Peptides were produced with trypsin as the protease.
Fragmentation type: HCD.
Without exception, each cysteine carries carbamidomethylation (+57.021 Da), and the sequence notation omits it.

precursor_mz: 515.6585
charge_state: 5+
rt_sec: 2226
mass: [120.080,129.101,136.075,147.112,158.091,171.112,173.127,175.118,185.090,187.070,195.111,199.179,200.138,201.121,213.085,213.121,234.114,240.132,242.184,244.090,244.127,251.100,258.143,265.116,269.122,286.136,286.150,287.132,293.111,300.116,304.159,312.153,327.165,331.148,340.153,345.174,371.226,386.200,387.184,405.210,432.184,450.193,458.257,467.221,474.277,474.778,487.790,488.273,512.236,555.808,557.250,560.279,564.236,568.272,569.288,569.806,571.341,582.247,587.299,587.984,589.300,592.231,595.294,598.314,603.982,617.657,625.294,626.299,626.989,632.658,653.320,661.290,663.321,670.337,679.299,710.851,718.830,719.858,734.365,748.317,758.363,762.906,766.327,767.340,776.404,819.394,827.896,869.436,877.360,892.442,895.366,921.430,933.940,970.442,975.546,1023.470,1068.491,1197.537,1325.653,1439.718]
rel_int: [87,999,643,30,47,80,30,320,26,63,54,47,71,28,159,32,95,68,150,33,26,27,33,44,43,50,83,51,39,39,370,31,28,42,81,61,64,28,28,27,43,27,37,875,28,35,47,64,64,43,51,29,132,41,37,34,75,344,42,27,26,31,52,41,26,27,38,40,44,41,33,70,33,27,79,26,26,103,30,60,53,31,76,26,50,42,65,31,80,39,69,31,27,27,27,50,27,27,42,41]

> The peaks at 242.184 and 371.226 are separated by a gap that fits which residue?
Spacing 129.042 -> glutamate (E), residue mass 129.043.

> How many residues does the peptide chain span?
Residue count: 21.

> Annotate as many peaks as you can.
175.118 (y1 +R), 304.159 (y2 +E), 467.221 (y3 +Y), 234.114 (y3(2+)), 582.247 (y4 +D), 679.299 (y5 +P), 340.153 (y5(2+)), 766.327 (y6 +S), 895.366 (y7 +E), 1023.470 (y8 +K), 512.236 (y8(2+)), 718.830 (y12(2+)), 242.184 (b2 +IK), 371.226 (b3 +E), 571.341 (b5 +TV), 975.546 (b8 +KEF), 488.273 (b8(2+)), 569.806 (b9(2+) +Y), 598.314 (b10(2+) +G), 719.858 (b12(2+) +EN), 776.404 (b13(2+) +I), 632.658 (b16(3+) +KES), 158.091 (y1-NH3), 286.150 (y2-H2O), 287.132 (y2-NH3), 450.193 (y3-NH3), 564.236 (y4-H2O), 661.290 (y5-H2O), 331.148 (y5-H2O(2+)), 748.317 (y6-H2O), 877.360 (y7-H2O), 710.851 (b12-H2O(2+)), 173.127 (internal TV-CO), 185.090 (internal SP), 187.070 (internal GE), 201.121 (internal TV), 213.085 (internal PD), 240.132 (internal KE-H2O), 244.090 (internal EN), 258.143 (internal KE), 265.116 (internal YE-CO), 293.111 (internal YE), 300.116 (internal SPD), 327.165 (internal KES-H2O), 345.174 (internal KES), 405.210 (internal KEF), 458.257 (internal KETV), 568.272 (internal KEFY), 120.080 (Imm-F), 136.075 (Imm-Y)

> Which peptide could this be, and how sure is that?
IKETVKEFYGENIKESPDYER - almost certain, 98%